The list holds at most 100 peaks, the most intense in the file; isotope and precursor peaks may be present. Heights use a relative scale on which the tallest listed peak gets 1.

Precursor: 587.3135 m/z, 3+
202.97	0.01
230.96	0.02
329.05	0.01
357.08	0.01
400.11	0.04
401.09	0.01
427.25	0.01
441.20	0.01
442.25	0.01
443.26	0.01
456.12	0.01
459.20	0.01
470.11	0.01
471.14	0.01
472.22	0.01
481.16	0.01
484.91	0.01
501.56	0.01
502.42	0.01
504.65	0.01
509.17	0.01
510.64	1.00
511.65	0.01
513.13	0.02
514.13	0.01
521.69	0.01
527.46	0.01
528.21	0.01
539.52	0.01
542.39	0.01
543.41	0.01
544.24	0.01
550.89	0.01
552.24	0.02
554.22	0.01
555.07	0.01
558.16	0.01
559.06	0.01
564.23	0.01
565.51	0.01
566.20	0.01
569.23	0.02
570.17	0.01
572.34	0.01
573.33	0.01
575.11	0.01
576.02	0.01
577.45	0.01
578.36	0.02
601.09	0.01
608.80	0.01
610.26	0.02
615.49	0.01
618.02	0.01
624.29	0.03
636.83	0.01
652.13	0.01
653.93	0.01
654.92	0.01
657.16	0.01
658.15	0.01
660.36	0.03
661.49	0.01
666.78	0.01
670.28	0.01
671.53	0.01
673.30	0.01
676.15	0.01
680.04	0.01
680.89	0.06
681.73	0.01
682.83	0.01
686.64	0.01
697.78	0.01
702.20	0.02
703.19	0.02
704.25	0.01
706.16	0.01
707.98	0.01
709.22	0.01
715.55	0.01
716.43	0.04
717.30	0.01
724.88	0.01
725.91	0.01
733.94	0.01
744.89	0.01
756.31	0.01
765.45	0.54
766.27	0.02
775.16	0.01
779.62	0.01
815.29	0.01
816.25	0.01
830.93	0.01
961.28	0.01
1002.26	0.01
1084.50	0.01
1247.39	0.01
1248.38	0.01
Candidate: VMPICLPSKDYIAPGR, probability 0.90
Modified residues: none; Theoretical neutral mass: 1758.9161 Da; Mass error: +1.5 ppm; Protein: Haptoglobin (Hp, Q61646); Organism: Mus musculus; Observed mass: 1758.919 Da; Stretches of unproven order: V1-M2, P3-I4, C5-Y11, P14-R16
Fragment annotation:
mz,ion
400.11,y4
513.13,y5
660.36,y12²⁺
765.45,y14²⁺
510.64,y14³⁺
624.29,b11²⁺
680.89,b12²⁺
716.43,b13²⁺
401.09,y4 iso1
514.13,y5 iso1

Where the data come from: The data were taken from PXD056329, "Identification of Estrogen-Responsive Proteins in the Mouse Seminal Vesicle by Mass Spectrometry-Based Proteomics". Sampled organism(s): Mus musculus. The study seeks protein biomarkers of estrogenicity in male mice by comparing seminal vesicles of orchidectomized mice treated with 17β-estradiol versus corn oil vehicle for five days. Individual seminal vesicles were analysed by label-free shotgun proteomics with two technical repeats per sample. Seminal vesicles lysed in 8 M urea/ammonium bicarbonate, reduced, alkylated, trypsin digested; nanoLC (EASY-Spray PepMap C18, 2 h gradient) DDA on LTQ Orbitrap Velos Pro, CID MS/MS in ion trap; label-free quantification. Recorded for this sample: strain: CD-1; material: seminal vesicle; health: orchidectomized; treatment: vehicle (corn oil); time: 5 days daily injection, 24 h after last dose. Enzyme used for proteolysis: trypsin. Measurements were performed with LTQ Orbitrap Velos as the instrument. The fragment scans are low resolution (about ±0.5 m/z).